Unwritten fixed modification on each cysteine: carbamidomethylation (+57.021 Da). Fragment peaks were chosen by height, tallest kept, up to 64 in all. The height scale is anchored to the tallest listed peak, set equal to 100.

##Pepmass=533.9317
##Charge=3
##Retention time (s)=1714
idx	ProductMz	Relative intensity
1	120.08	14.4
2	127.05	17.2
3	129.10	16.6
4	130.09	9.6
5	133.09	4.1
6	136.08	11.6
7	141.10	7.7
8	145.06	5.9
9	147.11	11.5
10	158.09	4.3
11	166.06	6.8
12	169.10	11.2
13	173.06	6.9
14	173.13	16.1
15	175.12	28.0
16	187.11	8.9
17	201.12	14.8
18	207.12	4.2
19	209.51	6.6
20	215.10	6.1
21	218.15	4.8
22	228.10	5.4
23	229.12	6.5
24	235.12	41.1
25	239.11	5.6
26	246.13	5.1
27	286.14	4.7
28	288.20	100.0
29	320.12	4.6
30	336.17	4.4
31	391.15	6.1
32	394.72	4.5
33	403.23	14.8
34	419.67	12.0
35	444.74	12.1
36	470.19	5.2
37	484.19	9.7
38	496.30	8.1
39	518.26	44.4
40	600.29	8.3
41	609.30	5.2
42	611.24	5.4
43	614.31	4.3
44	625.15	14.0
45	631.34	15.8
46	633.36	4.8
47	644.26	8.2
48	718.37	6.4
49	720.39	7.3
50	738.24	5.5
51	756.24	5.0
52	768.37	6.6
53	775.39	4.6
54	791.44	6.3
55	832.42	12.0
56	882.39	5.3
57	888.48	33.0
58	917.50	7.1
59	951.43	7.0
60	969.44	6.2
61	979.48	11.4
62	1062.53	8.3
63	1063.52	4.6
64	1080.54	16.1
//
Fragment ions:
175.12 → y(1)
288.20 → y(2)
403.23 → y(3)
518.26 → y(4)
631.34 → y(5)
718.37 → y(6)
775.39 → y(7)
832.42 → y(8)
979.48 → y(9)
1080.54 → y(10)
609.30 → y(11)(2+)
173.06 → b(2)
286.14 → b(3)
768.37 → b(7)
969.44 → b(10)
158.09 → y(1)-NH3
1062.53 → y(10)-H2O
1063.52 → y(10)-NH3
600.29 → y(11)-H2O(2+)
951.43 → b(10)-H2O
145.06 → a(2)
173.13 → internal SL-CO
201.12 → internal SL
207.12 → internal PH-CO
229.12 → internal DL
235.12 → internal PH
239.11 → internal HT
336.17 → internal PHT
120.08 → immonium F
Interpretation: GDLPHTFGGSLDDIR
Reliability: 99%
Not ruled out: none in contention
Modified residues: none | Chemical formula: C69H106N20O24 | Calculated mass: 1598.7689 Da | Mass error: +2.7 ppm | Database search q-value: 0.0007 | Measured neutral mass: 1598.773 Da | Peptide ends: one end was not made by the enzyme

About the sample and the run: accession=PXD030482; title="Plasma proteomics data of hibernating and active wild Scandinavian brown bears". The sample is from Ursus arctos arctos. Sample details: material: blood plasma (EDTA); extract: 50K MWCO filter permeate. Proteins were digested with trypsin. Tandem mass spectra were obtained on Q Exactive HF by means of HCD fragmentation.